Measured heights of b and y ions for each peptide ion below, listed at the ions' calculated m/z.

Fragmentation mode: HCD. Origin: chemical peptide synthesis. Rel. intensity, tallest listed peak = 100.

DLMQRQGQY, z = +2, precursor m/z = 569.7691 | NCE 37
182.081	63	y1
229.118	78	b2
310.140	3	y2
360.159	7	b3
367.161	2	y3
495.220	3	y4
644.318	21	b5
651.321	46	y5
772.377	7	b6
779.379	81	y6
829.398	19	b7
910.420	100	y7
957.457	15	b8

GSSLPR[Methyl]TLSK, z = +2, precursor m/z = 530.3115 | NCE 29
145.061	7	b2
147.113	13	y1
232.093	14	b3
234.145	18	y2
345.177	3	b4
347.229	1	y3
358.227	14	y6^2+
414.769	11	y7^2+
448.277	2	y4
458.285	24	y8^2+
501.801	12	y9^2+
612.346	1	b6
618.393	3	y5
713.394	3	b7
715.446	100	y6
826.478	18	b8
828.530	9	y7
913.510	17	b9
915.562	13	y8

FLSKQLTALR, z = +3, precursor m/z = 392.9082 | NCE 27
175.119	24	y1
180.124	1	y3^2+
230.648	4	y4^2+
261.160	22	b2
288.203	20	y2
302.676	1	b5^2+
348.192	2	b3
351.219	2	y6^2+
359.240	64	y3
409.742	1	b7^2+
415.266	31	y7^2+
458.782	100	y8^2+
460.288	98	y4
476.287	5	b4
515.324	47	y9^2+
573.372	70	y5
604.345	15	b5
701.430	93	y6
717.429	4	b6
829.525	4	y7
916.557	2	y8